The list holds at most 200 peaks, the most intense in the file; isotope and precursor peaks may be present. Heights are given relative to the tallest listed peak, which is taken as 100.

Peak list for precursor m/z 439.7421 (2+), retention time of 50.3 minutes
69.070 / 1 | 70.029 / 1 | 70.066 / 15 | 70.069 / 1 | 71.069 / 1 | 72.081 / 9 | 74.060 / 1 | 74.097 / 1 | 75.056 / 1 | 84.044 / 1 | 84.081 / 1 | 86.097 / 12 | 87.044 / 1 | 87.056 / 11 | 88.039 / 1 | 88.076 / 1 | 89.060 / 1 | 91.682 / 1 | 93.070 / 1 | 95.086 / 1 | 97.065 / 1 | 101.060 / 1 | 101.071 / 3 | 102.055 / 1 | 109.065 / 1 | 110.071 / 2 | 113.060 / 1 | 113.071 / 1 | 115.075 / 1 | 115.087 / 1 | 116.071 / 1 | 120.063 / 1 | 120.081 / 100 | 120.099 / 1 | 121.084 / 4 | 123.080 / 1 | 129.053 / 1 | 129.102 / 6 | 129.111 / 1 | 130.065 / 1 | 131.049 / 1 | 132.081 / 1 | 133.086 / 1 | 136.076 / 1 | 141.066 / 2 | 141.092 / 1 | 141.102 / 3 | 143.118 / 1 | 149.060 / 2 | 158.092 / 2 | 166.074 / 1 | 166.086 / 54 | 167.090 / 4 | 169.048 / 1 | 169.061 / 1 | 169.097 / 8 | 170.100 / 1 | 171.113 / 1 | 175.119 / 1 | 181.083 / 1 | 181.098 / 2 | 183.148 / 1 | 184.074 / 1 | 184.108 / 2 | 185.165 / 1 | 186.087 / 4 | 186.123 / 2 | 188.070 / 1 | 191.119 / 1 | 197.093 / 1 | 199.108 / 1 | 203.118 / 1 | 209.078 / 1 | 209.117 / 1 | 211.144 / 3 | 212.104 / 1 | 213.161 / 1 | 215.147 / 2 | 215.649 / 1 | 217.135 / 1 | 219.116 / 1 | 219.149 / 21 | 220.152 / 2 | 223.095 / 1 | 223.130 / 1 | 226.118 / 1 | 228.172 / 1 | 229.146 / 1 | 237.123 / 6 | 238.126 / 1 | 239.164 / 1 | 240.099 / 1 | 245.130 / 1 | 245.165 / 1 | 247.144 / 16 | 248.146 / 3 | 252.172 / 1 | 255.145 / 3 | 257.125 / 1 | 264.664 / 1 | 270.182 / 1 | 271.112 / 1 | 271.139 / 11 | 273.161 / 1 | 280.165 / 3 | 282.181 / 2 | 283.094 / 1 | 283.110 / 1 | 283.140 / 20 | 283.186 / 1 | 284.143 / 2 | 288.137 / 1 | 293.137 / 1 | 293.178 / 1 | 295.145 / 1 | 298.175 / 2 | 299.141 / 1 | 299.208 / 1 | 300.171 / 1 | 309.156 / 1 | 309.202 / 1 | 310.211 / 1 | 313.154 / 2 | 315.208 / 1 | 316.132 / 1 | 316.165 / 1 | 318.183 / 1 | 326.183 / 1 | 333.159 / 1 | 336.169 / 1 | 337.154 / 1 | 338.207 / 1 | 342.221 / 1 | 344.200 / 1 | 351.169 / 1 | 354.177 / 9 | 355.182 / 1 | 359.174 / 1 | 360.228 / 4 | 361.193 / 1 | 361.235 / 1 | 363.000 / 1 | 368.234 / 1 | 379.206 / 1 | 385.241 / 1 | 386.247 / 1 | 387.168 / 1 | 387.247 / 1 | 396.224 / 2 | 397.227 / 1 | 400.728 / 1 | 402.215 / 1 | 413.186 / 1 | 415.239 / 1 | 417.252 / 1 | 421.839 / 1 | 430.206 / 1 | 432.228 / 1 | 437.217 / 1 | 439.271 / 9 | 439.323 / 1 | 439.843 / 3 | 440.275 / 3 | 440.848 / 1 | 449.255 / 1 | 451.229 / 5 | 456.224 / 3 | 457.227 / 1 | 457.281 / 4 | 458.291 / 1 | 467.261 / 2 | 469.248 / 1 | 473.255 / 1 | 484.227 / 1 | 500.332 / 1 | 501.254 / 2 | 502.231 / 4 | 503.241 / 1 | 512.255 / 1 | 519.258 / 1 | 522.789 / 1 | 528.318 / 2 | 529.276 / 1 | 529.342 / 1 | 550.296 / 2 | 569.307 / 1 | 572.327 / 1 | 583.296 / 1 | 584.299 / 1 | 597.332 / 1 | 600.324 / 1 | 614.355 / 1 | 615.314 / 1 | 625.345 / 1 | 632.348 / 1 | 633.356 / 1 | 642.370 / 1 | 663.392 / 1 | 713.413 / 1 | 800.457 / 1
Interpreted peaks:
* 166.086 = y1 +F
* 237.123 = y2 +A
* 351.169 = y3 +N
* 519.258 = y5 +PA
* 247.144 = b2 +FV
* 360.228 = b3 +L
* 457.281 = b4 +P
* 528.318 = b5 +A
* 502.231 = y5-17
* 615.314 = y6-17
* 342.221 = b3-18
* 219.149 = a2
* 141.102 = internal PA-28
* 158.092 = internal AN-28
* 169.097 = internal PA
* 183.148 = internal LP-28
* 185.165 = internal VL-28
* 186.087 = internal AN
* 211.144 = internal LP
* 213.161 = internal VL
* 257.125 = internal ANA
* 282.181 = internal LPA
* 283.140 = internal PAN
* 310.211 = internal VLP
* 354.177 = internal PANA
* 396.224 = internal LPAN
* 70.066 = P immonium
* 72.081 = V immonium
* 86.097 = L/I immonium
* 87.056 = N immonium
* 120.081 = F immonium
* 71.069 = P immonium iso1
* 121.084 = F immonium iso1
* 167.090 = y1 iso1
* 170.100 = internal PA iso1
* 220.152 = a2 iso1
* 238.126 = y2 iso1
* 248.146 = b2 iso1
* 284.143 = internal PAN iso1
* 355.182 = internal PANA iso1
* 397.227 = internal LPAN iso1
Candidate: FVLPANAF - 0.98
Mods: none | Chemical formula: C44H63N9O10 | Bond coverage: 6 of 7 | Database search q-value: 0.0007

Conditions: Experimental condition: material: lung. Protease: trypsin. Ions fragmented via HCD.